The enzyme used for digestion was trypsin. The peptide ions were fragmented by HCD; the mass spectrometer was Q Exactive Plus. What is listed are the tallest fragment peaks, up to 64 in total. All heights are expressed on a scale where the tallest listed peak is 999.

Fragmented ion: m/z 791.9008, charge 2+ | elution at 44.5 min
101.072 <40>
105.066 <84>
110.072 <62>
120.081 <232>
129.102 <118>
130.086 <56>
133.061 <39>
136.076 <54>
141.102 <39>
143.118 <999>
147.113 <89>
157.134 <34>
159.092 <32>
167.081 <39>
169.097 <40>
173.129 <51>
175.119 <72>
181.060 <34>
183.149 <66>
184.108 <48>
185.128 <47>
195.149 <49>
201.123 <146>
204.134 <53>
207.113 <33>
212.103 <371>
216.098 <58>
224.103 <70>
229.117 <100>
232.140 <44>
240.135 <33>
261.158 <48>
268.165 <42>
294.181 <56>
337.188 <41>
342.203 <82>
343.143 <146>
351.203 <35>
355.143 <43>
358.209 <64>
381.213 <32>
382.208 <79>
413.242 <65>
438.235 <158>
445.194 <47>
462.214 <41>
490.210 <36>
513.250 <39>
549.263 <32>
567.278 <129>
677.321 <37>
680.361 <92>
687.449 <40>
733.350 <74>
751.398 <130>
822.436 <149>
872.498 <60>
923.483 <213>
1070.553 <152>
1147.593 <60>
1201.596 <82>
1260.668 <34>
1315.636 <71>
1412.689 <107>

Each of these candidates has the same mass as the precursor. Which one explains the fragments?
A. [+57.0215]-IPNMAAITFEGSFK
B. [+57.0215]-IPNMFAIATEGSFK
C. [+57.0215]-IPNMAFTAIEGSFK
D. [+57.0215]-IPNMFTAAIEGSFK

D, that is, [+57.0215]-IPNMFTAAIEGSFK. Counting the matched b and y ions gives 12 for A, 13 for B, 14 for C and 16 for D.

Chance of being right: 85%
Matched peaks:
120.081 → immonium F
129.102 → y1-H2O
130.086 → y1-NH3
143.118 → a1
147.113 → y1
157.134 → internal-AI-CO
184.108 → internal-PN-CO
185.128 → internal-AI
212.103 → internal-PN
268.165 → b2
294.181 → y2
343.143 → internal-PNM
381.213 → y3
382.208 → b3
438.235 → y4
490.210 → internal-PNMF
513.250 → b4
549.263 → y5-H2O
567.278 → y5
680.361 → y6
751.398 → y7
822.436 → y8
923.483 → y9
1070.553 → y10
1201.596 → y11
1315.636 → y12
1412.689 → y13